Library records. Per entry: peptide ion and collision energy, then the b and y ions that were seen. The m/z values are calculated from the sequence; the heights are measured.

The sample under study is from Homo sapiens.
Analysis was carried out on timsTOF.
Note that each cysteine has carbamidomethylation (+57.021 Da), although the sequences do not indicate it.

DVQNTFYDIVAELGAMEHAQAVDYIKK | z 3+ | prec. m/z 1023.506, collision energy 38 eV
343.16 35 b3
457.20 59 b4
558.25 89 b5
705.32 80 b6
765.45 44 y6
780.90 64 y14^2
836.49 40 y7
868.38 39 b7
901.96 65 y16^2
937.48 76 y17^2
987.01 87 y18^2
1017.47 99 b18^2
1043.55 38 y19^2
1096.49 51 b9
1182.60 100 y21^2
1195.56 29 b10
1202.07 50 b22^2
1256.13 73 y22^2
1306.66 50 y23^2
1363.68 47 y24^2
1427.71 43 y25^2

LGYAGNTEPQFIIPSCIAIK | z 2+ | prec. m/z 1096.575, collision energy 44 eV
260.20 3 y2
331.23 9 y3
334.18 8 b3
405.21 8 b4
444.32 7 y4
462.23 4 b5
576.28 9 b6
604.35 3 y5
677.33 9 b7
691.38 9 y6
788.43 100 y7
806.37 49 b8
901.52 23 y8
903.42 3 b9
1014.60 14 y9
1031.48 6 b10
1161.67 4 y10
1178.55 7 b11
1289.73 2 y11
1291.63 6 b12
1386.78 18 y12
1404.72 13 b13
1515.82 1 y13
1616.87 1 y14

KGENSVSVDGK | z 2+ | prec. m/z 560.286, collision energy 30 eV
204.13 83 y2
418.23 32 y4
505.26 65 y5
516.24 100 b5
604.33 65 y6
615.31 80 b6
691.36 90 y7
702.34 46 b7
801.41 52 b8
805.41 37 y8
916.44 33 b9
934.45 38 y9
973.46 57 b10
991.47 50 y10